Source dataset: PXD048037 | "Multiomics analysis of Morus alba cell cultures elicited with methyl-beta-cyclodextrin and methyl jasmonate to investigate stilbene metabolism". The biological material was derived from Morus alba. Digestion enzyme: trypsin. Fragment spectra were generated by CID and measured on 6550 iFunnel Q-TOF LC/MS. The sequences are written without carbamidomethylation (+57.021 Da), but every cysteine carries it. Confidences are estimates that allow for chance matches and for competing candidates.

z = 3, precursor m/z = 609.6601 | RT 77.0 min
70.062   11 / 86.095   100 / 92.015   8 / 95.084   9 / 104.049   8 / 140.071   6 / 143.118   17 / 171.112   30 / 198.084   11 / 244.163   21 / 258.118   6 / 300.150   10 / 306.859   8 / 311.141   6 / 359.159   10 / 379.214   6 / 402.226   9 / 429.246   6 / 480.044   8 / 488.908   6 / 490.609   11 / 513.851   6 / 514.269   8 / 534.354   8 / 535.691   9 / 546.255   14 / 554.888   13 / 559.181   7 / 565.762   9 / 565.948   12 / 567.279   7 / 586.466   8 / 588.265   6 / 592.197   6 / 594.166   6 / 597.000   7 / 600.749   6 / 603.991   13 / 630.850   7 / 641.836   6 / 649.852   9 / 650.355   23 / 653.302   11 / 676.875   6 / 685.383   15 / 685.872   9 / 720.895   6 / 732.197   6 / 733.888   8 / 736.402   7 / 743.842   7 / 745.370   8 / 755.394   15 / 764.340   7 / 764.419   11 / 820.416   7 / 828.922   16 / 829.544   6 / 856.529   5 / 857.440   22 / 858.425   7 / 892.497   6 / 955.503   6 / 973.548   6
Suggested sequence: LGESAAIEALKEWGQPK (confidence 0.50); else LGESAAIEAIKEWGQPK (confidence 0.50)
Fragment matches (best match): [(70.062, "imm P"), (86.095, "imm L/I"), (143.118, "a2+"), (171.112, "b2+"), (244.163, "y2+"), (300.150, "b3+"), (429.246, "y4+"), (603.991, "precursor-NH3+++"), (649.852, "y11++"), (676.875, "y12-NH3++"), (685.383, "y12++"), (720.895, "y13++"), (755.394, "y14-H2O++"), (764.419, "y14++"), (820.416, "y15-NH3++"), (828.922, "y15++"), (857.440, "y16++"), (955.503, "b10+")]